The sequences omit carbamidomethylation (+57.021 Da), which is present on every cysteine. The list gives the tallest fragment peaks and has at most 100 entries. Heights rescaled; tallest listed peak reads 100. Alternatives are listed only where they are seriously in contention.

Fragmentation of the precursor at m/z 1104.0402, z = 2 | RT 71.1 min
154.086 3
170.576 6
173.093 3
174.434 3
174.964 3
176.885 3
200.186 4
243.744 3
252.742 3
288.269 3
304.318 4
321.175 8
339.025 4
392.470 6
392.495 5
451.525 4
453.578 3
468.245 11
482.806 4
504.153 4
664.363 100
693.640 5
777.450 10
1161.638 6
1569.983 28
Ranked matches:
#1 SGDEDLTAGVQEVEIPVFSSK	0.90
Modified residues: none
Calculated mass: 2206.0641 Da
Bond coverage: 5 of 20
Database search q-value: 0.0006
Source protein: Wiskott-Aldrich syndrome protein family member (A0A5K4F7G3)
Protein's organism: Schistosoma mansoni
Order not shown by the fragments: S1-D5, L6-E14, P16-V17, S19-K21
Peak labels:
| m/z | ion |
|---|---|
| 173.093 | int(TA) |
| 321.175 | y3 |
| 468.245 | y4 |
| 504.153 | b5 |
| 664.363 | y6 |
| 777.450 | y7 |

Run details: The sample was taken from Schistosoma mansoni. The sample was digested using trypsin. The mass spectrometer was Q Exactive HF.